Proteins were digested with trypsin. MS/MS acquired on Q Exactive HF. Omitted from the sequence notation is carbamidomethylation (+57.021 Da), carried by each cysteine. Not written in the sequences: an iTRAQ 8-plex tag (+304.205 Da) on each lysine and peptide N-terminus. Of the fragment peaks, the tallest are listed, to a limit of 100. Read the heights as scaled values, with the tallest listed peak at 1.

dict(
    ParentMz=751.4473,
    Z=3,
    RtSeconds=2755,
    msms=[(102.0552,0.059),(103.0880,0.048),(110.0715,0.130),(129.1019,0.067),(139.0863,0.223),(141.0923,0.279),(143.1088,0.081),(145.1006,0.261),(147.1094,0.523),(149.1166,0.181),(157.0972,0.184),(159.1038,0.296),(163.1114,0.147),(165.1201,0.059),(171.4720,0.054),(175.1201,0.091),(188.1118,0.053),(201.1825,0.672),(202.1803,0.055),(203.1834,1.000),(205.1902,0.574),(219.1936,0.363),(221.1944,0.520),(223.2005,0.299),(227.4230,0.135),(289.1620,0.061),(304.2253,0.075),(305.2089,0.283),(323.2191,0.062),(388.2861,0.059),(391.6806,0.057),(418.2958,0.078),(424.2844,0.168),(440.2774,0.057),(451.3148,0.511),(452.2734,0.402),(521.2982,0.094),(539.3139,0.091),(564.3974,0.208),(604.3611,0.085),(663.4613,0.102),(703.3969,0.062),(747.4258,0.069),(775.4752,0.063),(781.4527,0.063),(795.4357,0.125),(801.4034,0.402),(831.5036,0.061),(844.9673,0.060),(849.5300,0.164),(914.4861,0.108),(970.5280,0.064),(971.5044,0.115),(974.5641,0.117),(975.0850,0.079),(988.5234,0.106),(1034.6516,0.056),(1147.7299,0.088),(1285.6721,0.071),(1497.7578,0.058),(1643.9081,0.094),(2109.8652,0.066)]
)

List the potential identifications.
FSFDLGKGEVIK
Confidence in the match: very high

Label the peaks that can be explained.
451.3148: y1 | 564.3974: y2 | 663.4613: y3 | 849.5300: y5 | 452.2734: b1 | 539.3139: b2 | 801.4034: b4 | 914.4861: b5 | 971.5044: b6 | 795.4357: b9++ | 844.9673: b10++ | 775.4752: y4-NH3 | 521.2982: b2-H2O | 424.2844: a1 | 102.0552: immonium E | 305.2089: intact tag

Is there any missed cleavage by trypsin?
Yes; the enzyme missed 1, after K7.

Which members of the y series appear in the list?
y1, y2, y3 and y5.

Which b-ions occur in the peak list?
b1, b2, b4, b5, b6, b9 and b10.